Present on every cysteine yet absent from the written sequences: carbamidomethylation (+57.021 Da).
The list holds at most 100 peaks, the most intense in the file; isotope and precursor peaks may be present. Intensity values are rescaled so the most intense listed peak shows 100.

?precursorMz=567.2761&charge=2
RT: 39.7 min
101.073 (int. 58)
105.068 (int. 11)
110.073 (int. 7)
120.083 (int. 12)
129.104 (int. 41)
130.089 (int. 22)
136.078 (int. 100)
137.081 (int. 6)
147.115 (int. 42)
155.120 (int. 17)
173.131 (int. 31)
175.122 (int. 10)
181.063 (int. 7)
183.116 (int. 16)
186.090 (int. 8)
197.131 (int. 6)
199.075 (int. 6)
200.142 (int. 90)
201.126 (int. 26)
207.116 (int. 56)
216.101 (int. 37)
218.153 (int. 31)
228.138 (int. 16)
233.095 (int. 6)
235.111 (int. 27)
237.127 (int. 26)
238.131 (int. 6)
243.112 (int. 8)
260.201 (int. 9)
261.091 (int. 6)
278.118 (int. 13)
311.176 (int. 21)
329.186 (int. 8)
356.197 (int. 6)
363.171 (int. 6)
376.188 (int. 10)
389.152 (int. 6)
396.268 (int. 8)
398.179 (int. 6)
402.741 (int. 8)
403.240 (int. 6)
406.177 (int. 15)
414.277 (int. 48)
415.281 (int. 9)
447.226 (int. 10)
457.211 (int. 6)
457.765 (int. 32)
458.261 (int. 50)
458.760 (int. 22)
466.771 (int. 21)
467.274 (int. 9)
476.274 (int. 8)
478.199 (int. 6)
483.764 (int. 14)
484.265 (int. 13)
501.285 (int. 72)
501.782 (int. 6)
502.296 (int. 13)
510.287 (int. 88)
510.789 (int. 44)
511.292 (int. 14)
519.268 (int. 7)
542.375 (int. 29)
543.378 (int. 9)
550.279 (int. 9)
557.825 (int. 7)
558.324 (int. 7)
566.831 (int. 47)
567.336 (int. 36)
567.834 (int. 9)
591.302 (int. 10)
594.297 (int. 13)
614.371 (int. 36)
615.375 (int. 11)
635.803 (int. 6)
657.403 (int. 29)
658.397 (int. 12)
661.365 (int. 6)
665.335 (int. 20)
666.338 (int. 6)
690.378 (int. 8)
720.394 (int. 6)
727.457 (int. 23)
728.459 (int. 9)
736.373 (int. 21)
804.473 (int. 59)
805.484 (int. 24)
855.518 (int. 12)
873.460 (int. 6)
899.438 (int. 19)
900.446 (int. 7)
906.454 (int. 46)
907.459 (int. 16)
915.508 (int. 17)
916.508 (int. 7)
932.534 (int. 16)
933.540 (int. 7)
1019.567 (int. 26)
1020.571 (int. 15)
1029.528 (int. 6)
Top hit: AYYAAFANDK
Reliability: almost certain, 99%
Mass error: +16.5 ppm
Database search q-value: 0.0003
Protein: Penicillin-binding transpeptidase domain-containing protein (BTBSAS_150067, A0A1D2KUQ2)
Protein's organism: Brochothrix thermosphacta
Measured neutral mass: 1132.538 Da
Fragment annotation: imm F = 120.083, y1-H2O = 129.104, y1-NH3 = 130.089, imm Y = 136.078, imm Y isotope = 137.081, y1 = 147.115, a2 = 207.116, b2 = 235.111, y3 = 376.188, b3 = 398.179, y4 = 447.226, y5 = 594.297, y6 = 665.335, y6 isotope = 666.338, y7 = 736.373, y8 = 899.438, y8 isotope = 900.446
Looks chimeric with: YNQLLPTQR [z=2] - y1 = 175.122, b2 = 278.118, b3 = 406.177, y4 = 501.285, b4 = 519.268, y5 = 614.371, y6 = 727.457, y7 = 855.518

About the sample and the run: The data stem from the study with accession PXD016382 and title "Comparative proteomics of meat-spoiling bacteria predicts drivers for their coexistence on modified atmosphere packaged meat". Sample details: material: bacterial cells; medium: meat simulation medium; time: exponential growth phase. The protease here was trypsin. Spectra were recorded on Q Exactive HF-X using HCD fragmentation.